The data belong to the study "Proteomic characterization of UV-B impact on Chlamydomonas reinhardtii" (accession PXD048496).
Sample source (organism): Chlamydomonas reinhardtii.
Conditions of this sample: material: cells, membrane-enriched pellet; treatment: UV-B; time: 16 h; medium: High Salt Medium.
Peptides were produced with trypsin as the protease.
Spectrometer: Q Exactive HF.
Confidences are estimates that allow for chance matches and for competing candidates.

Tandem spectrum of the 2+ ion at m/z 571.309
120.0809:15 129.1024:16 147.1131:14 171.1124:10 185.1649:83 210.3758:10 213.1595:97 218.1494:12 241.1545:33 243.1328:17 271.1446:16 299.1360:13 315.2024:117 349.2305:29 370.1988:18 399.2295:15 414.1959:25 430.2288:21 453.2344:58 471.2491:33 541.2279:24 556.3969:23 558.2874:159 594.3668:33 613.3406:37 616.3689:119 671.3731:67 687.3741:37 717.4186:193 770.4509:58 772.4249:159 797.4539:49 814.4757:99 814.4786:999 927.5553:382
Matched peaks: y1-H2O+ at 129.1024, y1+ at 147.1131, a2+ at 213.1595, y2+ at 218.1494, b2+ at 241.1545, y3+ at 315.2024, b3+ at 370.1988, y4+ at 430.2288, b4-H2O+ at 453.2344, b4+ at 471.2491, y6+ at 558.2874, y7+ at 671.3731, y8+ at 772.4249
Candidate sequences:
- [+27.9949]-VLETLGADPAK (confidence 0.90)
Backbone bonds with an ion: 8 of 10 | Source protein: Clp R domain-containing protein (CHLRE_43g760497v5, A0A2K3CMT5) | Position in protein: 196-206 | Taxon: Chlamydomonas reinhardtii | Measured neutral mass: 1140.603 Da | Residues the ladder does not order: V1-L2, G6-A7